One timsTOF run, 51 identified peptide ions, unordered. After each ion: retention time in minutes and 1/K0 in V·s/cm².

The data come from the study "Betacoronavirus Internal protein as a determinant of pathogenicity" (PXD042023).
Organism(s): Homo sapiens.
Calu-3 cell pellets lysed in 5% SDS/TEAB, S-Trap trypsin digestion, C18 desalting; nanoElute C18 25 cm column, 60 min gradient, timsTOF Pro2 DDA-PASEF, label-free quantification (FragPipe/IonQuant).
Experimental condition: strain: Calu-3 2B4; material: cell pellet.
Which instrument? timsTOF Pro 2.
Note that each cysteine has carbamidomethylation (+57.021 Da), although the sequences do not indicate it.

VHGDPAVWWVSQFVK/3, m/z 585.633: 48.4 min, 1/K0 0.897
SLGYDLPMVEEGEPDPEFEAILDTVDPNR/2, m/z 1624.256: 56.1 min, 1/K0 1.492
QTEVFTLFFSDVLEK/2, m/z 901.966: 55.0 min, 1/K0 1.120
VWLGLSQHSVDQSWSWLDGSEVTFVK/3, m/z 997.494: 51.9 min, 1/K0 1.200
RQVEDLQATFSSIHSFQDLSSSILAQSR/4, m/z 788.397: 48.5 min, 1/K0 1.035
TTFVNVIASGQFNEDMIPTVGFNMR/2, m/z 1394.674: 53.4 min, 1/K0 1.383
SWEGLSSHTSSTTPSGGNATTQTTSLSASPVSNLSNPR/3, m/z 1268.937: 36.5 min, 1/K0 1.154
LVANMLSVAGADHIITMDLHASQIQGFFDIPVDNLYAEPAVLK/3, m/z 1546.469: 56.6 min, 1/K0 1.463
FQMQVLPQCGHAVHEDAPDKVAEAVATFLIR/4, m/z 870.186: 50.0 min, 1/K0 1.102
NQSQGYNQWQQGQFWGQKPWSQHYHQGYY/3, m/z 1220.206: 38.3 min, 1/K0 1.146
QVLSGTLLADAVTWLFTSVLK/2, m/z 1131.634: 58.6 min, 1/K0 1.318
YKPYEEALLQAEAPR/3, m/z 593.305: 33.8 min, 1/K0 0.896
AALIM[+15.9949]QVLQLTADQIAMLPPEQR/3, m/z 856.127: 57.1 min, 1/K0 1.064
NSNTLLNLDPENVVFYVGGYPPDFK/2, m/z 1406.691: 54.7 min, 1/K0 1.382
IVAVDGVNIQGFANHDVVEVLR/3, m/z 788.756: 46.3 min, 1/K0 0.963
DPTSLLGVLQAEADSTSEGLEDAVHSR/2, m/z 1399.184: 54.3 min, 1/K0 1.488
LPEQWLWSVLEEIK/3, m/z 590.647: 57.9 min, 1/K0 0.843
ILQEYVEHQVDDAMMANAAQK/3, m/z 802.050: 39.9 min, 1/K0 1.059
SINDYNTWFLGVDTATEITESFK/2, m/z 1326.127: 55.5 min, 1/K0 1.332
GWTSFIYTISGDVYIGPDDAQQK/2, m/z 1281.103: 53.0 min, 1/K0 1.319
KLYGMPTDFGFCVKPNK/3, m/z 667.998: 37.8 min, 1/K0 0.941
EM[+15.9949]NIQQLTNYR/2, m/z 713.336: 28.2 min, 1/K0 0.961
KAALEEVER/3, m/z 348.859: 12.5 min, 1/K0 0.675
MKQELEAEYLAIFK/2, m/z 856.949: 43.4 min, 1/K0 1.171
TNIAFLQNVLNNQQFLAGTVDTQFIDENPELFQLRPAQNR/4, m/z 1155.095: 55.5 min, 1/K0 1.224
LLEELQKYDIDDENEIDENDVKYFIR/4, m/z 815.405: 52.4 min, 1/K0 1.038
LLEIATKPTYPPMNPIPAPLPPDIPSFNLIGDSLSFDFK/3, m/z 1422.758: 57.5 min, 1/K0 1.260
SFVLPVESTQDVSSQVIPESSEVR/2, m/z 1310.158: 45.6 min, 1/K0 1.379
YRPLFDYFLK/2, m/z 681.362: 44.3 min, 1/K0 0.991
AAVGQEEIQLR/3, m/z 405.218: 30.4 min, 1/K0 0.731
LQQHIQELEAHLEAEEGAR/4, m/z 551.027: 32.1 min, 1/K0 0.896
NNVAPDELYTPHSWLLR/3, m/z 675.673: 41.9 min, 1/K0 0.946
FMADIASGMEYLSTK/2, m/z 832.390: 45.4 min, 1/K0 1.073
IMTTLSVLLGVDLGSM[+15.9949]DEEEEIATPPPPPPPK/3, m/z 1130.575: 54.3 min, 1/K0 1.317
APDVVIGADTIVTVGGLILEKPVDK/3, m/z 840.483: 52.6 min, 1/K0 1.101
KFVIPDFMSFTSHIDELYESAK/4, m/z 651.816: 52.3 min, 1/K0 0.912
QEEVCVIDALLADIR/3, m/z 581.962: 54.1 min, 1/K0 0.868
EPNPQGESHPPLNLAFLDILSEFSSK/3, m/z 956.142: 55.9 min, 1/K0 1.050
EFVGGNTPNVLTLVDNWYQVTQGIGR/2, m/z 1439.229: 57.8 min, 1/K0 1.388
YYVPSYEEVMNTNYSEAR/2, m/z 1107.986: 40.9 min, 1/K0 1.237
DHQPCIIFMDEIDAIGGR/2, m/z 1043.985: 49.2 min, 1/K0 1.195
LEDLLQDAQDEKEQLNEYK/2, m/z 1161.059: 39.2 min, 1/K0 1.238
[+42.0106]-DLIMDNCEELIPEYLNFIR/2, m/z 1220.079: 56.9 min, 1/K0 1.307
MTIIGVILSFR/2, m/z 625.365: 56.4 min, 1/K0 0.982
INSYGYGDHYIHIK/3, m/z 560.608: 25.9 min, 1/K0 0.834
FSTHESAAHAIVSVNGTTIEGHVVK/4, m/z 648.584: 29.3 min, 1/K0 0.945
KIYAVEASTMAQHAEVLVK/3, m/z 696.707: 34.8 min, 1/K0 1.000
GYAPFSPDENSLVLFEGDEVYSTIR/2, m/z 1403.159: 52.5 min, 1/K0 1.372
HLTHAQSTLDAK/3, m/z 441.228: 8.7 min, 1/K0 0.799
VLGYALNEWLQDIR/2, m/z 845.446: 51.8 min, 1/K0 1.098
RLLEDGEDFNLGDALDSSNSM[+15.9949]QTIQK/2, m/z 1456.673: 41.4 min, 1/K0 1.396